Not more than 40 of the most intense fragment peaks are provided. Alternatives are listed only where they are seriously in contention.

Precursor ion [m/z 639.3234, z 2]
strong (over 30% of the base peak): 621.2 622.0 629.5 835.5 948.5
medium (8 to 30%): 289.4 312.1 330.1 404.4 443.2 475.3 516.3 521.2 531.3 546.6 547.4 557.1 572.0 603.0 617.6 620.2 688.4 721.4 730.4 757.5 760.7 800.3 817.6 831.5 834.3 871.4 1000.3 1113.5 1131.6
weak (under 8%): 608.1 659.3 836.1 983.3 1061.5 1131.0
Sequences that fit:
1. DTLINSINEMK - firm, 99%
Mods: none; Calculated mass: 1276.6333 Da; Precursor error: -0.8 ppm; Bond coverage: 7 of 10; Order taken from the database: D1-T2, S6-I7, E9-M10
Interpreted peaks:
  312.1 b3-H2O
  330.1 b3
  443.2 b4
  521.2 y4
  531.3 y9++
  557.1 b5
  721.4 y6
  757.5 b7
  835.5 y7
  871.4 b8
  948.5 y8
  983.3 b9-NH3
  1061.5 y9
  1113.5 b10-H2O
  1131.6 b10

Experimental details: The sample was prepared from Trichonephila clavipes. Dragline silk proteins analysed by LC-MS/MS on an LTQ Orbitrap. Sample details: material: dragline silk. Proteolysis: trypsin. Source instrument: LTQ Orbitrap. Fragment m/z values are accurate only to about 0.5.